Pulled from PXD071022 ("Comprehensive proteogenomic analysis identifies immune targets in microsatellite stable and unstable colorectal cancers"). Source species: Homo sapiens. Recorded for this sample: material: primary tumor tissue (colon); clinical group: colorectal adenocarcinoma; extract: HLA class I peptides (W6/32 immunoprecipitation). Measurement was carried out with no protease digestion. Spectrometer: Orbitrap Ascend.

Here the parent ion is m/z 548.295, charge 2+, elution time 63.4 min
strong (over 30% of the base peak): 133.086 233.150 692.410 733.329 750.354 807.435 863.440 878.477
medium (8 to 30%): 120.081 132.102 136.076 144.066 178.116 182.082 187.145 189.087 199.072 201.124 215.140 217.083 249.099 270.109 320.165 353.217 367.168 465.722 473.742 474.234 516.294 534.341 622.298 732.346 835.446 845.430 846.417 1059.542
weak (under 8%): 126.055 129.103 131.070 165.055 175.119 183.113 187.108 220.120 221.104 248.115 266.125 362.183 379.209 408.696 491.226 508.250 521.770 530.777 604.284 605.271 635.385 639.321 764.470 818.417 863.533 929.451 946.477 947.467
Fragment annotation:
m/z 132.102: y1
m/z 233.150: y2
m/z 266.125: b2
m/z 379.209: b3
m/z 508.250: b4
m/z 622.298: b5
m/z 750.354: b6
m/z 863.440: b7
m/z 215.140: y2-H2O
m/z 248.115: b2-H2O
m/z 249.099: b2-NH3
m/z 362.183: b3-NH3
m/z 491.226: b4-NH3
m/z 604.284: b5-H2O
m/z 605.271: b5-NH3
m/z 732.346: b6-H2O
m/z 733.329: b6-NH3
m/z 367.168: b6-NH3++
m/z 845.430: b7-H2O
m/z 846.417: b7-NH3
m/z 946.477: b8-H2O
m/z 947.467: b8-NH3
m/z 473.742: b8-H2O++
m/z 474.234: b8-NH3++
m/z 835.446: a7
Proposed sequence: QHLENQLTL
Reliability: 99%
PTMs: none; Elemental formula: C47H78N14O16; Calculated mass: 1094.5720 Da; Matched intensity: 45%; Measured neutral mass: 1094.575 Da; Stretches of unproven order: Q1-H2
Probable co-eluting peptide: DTADGTFLVR/2 at m/z 547.78, with y1 175.119, b2 217.083, y4 534.341, y5 635.385, y6 692.410, y7 807.435, y8 878.477